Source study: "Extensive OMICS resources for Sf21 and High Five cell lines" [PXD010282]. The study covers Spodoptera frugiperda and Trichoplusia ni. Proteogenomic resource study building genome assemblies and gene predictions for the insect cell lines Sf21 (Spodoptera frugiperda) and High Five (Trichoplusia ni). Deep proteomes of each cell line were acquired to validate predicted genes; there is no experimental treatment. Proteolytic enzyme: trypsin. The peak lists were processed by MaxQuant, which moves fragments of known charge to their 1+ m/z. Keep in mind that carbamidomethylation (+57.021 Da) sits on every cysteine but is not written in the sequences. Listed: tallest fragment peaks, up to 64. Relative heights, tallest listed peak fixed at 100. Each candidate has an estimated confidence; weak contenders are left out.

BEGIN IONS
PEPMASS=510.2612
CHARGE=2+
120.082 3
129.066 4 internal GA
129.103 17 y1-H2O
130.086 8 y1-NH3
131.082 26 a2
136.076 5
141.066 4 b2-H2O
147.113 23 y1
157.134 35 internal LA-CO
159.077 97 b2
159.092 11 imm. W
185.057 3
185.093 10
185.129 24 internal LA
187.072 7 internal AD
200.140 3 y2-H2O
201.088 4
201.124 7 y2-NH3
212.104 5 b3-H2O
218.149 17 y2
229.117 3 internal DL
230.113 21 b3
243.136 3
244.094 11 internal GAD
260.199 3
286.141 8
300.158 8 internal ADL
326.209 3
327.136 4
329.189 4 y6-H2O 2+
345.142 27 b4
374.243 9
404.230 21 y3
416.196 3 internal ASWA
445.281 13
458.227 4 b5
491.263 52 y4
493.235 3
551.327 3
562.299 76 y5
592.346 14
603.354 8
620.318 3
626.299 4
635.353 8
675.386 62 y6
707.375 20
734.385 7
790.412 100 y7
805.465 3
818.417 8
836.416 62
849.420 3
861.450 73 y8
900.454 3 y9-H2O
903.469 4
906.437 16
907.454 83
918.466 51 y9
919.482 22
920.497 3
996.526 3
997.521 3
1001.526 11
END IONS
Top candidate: TGADLASWAK
Match confidence: secure
Modified residues: none; Elemental formula: C45H70N12O15; Precursor error: -0.5 ppm; Bonds covered: 9 of 9; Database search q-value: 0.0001